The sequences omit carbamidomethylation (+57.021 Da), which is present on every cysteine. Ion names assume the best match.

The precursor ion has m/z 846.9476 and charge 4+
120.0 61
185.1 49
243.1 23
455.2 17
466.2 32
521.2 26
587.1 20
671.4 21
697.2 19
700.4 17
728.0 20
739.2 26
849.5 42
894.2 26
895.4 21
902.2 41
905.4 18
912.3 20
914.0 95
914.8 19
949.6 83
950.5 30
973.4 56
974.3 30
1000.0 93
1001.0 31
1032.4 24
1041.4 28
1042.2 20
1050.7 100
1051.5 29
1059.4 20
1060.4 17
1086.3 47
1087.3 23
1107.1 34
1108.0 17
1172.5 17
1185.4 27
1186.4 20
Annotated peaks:
* 466.2 = y3 +YRK
* 739.2 = y6 +ASD
* 902.2 = y7 +Y
* 973.4 = y8 +A
* 1086.3 = y9 +I
* 1185.4 = y10 +V
* 671.4 = y12++ +GV
* 728.0 = y13++ +L
* 849.5 = y15++ +NE
* 914.0 = y16++ +E
* 949.6 = y17++ +A
* 1000.0 = y18++ +T
* 1050.7 = y19++ +T
* 1107.1 = y20++ +L
* 455.2 = b4
* 697.2 = b6 +LE
* 912.3 = b8 +QS
* 1059.4 = b9 +F
* 1172.5 = b10 +L
* 894.2 = b8-H2O
* 185.1 = a2
* 1041.4 = b9-H2O or y19-H2O++
* 120.0 = immonium F
* 974.3 = y8 isotope
* 1087.3 = y9 isotope
* 1186.4 = y10 isotope
First choice: VINQLEQSFLLTTAENELGVVIAYASDYRK, probability 0.99
Modified residues: none
Monoisotopic mass: 3383.7613 Da
Share of listed intensity explained: 77%
Backbone bonds with an ion: 18 of 29
Species: Drosophila melanogaster

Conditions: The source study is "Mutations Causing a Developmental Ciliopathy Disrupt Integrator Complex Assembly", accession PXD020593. Organisms in this study: Drosophila melanogaster and Homo sapiens. Conditions of this sample: strain: S2. Protein digestion was performed with trypsin. Which instrument? Orbitrap Fusion. MS2 resolution: low (0.5 m/z tolerance).